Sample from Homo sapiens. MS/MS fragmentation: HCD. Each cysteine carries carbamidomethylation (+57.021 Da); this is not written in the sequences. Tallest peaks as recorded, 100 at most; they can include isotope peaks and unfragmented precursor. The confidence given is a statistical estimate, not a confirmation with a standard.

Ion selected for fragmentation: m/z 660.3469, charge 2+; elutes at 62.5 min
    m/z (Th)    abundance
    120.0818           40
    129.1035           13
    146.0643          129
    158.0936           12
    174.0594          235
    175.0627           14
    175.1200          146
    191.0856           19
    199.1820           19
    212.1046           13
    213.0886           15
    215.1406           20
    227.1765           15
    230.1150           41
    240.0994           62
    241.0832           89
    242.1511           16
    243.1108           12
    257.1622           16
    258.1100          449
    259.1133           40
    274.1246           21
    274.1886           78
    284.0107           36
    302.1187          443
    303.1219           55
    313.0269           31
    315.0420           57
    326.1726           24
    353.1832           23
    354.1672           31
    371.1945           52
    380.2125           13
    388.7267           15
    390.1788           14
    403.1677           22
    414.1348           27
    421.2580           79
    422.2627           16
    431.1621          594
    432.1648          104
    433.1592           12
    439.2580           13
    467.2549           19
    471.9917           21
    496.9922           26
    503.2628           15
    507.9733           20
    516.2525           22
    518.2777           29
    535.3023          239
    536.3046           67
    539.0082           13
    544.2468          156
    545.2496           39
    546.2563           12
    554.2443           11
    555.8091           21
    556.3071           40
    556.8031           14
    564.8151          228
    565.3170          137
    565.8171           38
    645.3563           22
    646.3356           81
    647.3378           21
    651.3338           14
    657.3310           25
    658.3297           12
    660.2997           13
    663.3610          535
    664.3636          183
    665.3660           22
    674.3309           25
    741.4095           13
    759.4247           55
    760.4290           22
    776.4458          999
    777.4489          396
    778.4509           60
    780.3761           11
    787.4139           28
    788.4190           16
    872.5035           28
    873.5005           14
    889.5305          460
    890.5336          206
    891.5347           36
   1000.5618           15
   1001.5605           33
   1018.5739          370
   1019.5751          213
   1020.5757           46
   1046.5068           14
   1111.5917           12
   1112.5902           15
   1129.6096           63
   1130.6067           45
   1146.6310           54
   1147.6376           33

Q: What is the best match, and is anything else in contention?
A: [Acetyl]-MQEIIQNFVR (firm, 99%)

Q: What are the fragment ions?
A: {"776.4458": "y6", "431.1621": "b3", "663.3610": "y5", "889.5305": "y7", "258.1100": "int(QE)", "302.1187": "b2", "777.4489": "y6 iso1", "1018.5739": "y8", "535.3023": "y4", "174.0594": "b1", "564.8151": "y9-18(2+)", "1019.5751": "y8 iso1", "890.5336": "y7 iso1", "664.3636": "y5 iso1", "544.2468": "b4", "175.1200": "y1", "565.3170": "y9-18(2+) iso1", "146.0643": "a1", "432.1648": "b3 iso1", "646.3356": "y5-17", "421.2580": "y3", "274.1886": "y2", "536.3046": "y4 iso1", "1129.6096": "y9-17", "240.0994": "int(QE-18)", "778.4509": "y6 iso2", "303.1219": "b2 iso1", "759.4247": "y6-17", "1146.6310": "y9", "371.1945": "int(QEI)", "1020.5757": "y8 iso2", "1130.6067": "y9-17 iso1", "230.1150": "int(QE-28)", "120.0818": "imm(F)", "259.1133": "int(QE) iso1", "545.2496": "b4 iso1", "565.8171": "y9-18(2+) iso2", "891.5347": "y7 iso2", "1147.6376": "y9 iso1", "518.2777": "y4-17", "872.5035": "y7-17", "414.1348": "b3-17", "657.3310": "b5", "353.1832": "int(QEI-18)", "516.2525": "a4", "665.3660": "y5 iso2", "760.4290": "y6-17 iso1", "403.1677": "a3", "647.3378": "y5-17 iso1", "274.1246": "a2", "199.1820": "int(II-28)", "242.1511": "int(IQ)", "257.1622": "y2-17", "422.2627": "y3 iso1", "1000.5618": "y8-18", "503.2628": "int(IQNF)", "388.7267": "y6(2+)", "227.1765": "int(II)", "1046.5068": "b8", "873.5005": "y7-17 iso1", "390.1788": "int(QNF)", "175.0627": "b1 iso1", "380.2125": "y6-17(2+)", "546.2563": "b4 iso2", "158.0936": "y1-17", "243.1108": "int(QN)", "658.3297": "b5 iso1"}

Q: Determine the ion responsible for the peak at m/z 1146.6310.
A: m/z 1146.6310: y9, the last 9 residues (QEIIQNFVR), charge 1+.

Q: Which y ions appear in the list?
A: y1, y2, y3, y4, y5, y6, y7, y8 and y9.

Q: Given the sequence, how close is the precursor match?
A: m/z (calc) = 660.3425; error = +6.7 ppm.

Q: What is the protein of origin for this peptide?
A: Protein NDRG2 (NDRG2, Q9UN36), residues 88 to 97.